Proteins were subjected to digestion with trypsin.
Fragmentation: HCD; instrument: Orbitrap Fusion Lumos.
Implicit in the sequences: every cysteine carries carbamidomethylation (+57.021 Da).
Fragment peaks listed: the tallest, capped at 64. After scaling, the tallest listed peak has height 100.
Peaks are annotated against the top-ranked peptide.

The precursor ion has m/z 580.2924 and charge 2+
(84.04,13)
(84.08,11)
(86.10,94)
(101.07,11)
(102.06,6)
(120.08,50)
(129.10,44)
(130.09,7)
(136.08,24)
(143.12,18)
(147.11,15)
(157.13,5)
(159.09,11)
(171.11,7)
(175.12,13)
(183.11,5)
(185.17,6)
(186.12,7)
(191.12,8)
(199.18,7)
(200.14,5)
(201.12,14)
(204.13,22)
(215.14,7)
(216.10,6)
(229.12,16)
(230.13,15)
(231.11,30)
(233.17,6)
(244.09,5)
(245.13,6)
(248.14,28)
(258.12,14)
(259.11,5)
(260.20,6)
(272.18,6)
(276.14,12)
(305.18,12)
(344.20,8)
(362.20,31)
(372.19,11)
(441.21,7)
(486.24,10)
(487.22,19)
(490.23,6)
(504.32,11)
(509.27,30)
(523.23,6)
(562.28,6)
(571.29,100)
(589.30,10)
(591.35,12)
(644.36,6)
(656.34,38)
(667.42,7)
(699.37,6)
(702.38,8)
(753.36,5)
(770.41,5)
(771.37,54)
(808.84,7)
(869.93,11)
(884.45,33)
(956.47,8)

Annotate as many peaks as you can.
[(571.29, "p-18^2+"), (86.10, "immonium L/I"), (771.37, "y7"), (120.08, "immonium F"), (129.10, "y1-18"), (656.34, "y6"), (884.45, "y8"), (362.20, "y4"), (509.27, "y5"), (248.14, "a2"), (204.13, "y2"), (487.22, "b4-17"), (229.12, "int LD"), (147.11, "y1"), (258.12, "b2-18"), (201.12, "int LD-28"), (84.04, "immonium Q-17"), (276.14, "b2"), (305.18, "y3"), (84.08, "immonium K-17"), (372.19, "b3-17"), (101.07, "a1"), (486.24, "b4-18"), (344.20, "y4-18"), (130.09, "y1-17"), (186.12, "y2-18"), (216.10, "int GTG"), (259.11, "b2-17"), (753.36, "y7-18")]

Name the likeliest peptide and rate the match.
QFLDFFGTGK [99%]

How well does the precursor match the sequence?
With a calculated m/z of 580.2928, the error comes to -0.6 ppm.